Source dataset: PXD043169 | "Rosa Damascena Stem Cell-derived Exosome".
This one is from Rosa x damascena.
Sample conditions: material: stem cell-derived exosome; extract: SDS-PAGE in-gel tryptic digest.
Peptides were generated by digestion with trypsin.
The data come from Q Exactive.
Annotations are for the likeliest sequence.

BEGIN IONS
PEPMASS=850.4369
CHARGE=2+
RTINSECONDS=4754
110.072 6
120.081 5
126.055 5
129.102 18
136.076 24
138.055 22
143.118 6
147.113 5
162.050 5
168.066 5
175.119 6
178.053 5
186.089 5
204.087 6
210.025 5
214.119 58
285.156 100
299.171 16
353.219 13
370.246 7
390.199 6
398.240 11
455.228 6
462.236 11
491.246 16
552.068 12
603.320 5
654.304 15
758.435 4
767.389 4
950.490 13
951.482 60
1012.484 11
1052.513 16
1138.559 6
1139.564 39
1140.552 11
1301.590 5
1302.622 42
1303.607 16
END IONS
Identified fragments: 129.102: y1-H2O; 136.076: imm Y; 147.113: y1; 186.089: internal NA; 214.119: b2; 285.156: b3; 299.171: internal NAL; 370.246: a4; 390.199: y3; 398.240: b4; 462.236: internal NALY; 491.246: y4; 654.304: y5; 767.389: y6; 951.482: y8; 1139.564: y10; 1302.622: y11
Top candidate: VNALYSTPSIYTD(+57.02)AK (very weak, 20%); VNALYSTPSLYTD(+57.02)AK (very weak, 20%); another sequence or form (weak, 60%)
Mass alone cannot separate the I and L versions.
Measured neutral mass: 1698.859 Da